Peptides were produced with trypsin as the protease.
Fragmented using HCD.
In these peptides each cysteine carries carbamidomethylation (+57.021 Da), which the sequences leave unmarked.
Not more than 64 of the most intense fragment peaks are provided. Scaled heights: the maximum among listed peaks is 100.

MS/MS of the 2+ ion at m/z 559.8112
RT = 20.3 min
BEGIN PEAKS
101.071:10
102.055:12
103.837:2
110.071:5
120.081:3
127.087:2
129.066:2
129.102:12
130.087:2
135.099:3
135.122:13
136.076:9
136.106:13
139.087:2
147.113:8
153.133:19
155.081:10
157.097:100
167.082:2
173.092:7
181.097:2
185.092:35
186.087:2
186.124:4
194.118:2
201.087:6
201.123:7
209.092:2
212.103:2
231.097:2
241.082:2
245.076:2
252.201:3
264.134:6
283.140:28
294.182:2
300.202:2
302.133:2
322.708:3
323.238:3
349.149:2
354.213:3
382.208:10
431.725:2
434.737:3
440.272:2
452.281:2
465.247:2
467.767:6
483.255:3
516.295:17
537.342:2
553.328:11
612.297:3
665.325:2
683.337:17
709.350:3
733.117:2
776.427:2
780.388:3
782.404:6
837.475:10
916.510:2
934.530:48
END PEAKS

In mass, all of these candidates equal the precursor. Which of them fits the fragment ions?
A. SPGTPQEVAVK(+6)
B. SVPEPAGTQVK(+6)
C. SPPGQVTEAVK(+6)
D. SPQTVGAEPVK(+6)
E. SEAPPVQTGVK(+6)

Choice C (SPPGQVTEAVK(+6)).

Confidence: 0.99
Matched peaks:
- y1 +K(+6), 153.133
- y2 +V, 252.201
- y3 +A, 323.238
- y4 +E, 452.281
- y5 +T, 553.328
- y8 +GQV, 837.475
- y9 +P, 934.530
- y9++, 467.767
- y10++ +P, 516.295
- b2 +SP, 185.092
- y1-H2O, 135.122
- y1-NH3, 136.106
- b2-H2O, 167.082
- b3-H2O, 264.134
- a2, 157.097
- internal-PG-CO, 127.087
- internal-PG, 155.081
- internal-EA-CO, 173.092
- internal-GQ, 186.087
- internal-EA, 201.087
- internal-VT, 201.123
- internal-TE, 231.097
- internal-PGQ, 283.140
- internal-TEA, 302.133
- internal-PGQV, 382.208
- internal-PGQVT, 483.255
- internal-PGQVTE, 612.297
- Q immonium, 101.071
- E immonium, 102.055